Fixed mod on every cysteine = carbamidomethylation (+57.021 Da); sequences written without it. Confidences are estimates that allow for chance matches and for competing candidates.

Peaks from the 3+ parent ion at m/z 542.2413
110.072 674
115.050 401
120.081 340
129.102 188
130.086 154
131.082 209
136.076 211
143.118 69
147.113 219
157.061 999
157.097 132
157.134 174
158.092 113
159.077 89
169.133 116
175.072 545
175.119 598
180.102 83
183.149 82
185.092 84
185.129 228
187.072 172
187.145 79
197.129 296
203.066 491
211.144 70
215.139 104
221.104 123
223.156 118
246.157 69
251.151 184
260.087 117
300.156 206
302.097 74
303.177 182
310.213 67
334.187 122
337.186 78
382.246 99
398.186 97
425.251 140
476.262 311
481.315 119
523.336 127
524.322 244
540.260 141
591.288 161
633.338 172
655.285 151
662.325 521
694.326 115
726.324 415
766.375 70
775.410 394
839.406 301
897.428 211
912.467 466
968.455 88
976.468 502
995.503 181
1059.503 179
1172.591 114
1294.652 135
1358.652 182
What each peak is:
175.12: y1 +R
246.16: y2 +A
540.26: y4 +FM(ox)
655.29: y5 +D
726.32: y6 +A
839.41: y7 +L
976.47: y8 +H
203.07: b2 +SD
260.09: b3 +G
158.09: y1-NH3
476.26: y4-CH4SO
591.29: y5-CH4SO
662.33: y6-CH4SO
775.41: y7-CH4SO
912.47: y8-CH4SO
1059.50: y9-CH4SO
1172.59: y10-CH4SO
1358.65: y12-CH4SO
175.07: a2
300.16: internal-GEL
302.10: internal-DGE
398.19: internal-LM(ox)H
110.07: immonium H
120.08: immonium F
Top candidate: SDGELM(ox)HLADFM(ox)AR (0.99)
Calculated mass: 1623.7021 Da; Intensity explained: 52%; Backbone bonds with an ion: 9 of 13; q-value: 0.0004

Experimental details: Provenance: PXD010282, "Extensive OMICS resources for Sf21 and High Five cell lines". The study covers Spodoptera frugiperda and Trichoplusia ni. Sample details: strain: Sf21; material: cells; extract: tryptic peptides, high pH reversed-phase prefractionated; method: MaxQuant Andromeda peak list, HCD FTMS. Proteins were proteolysed with trypsin. Charge deconvolution was applied to those fragments whose charge was readable.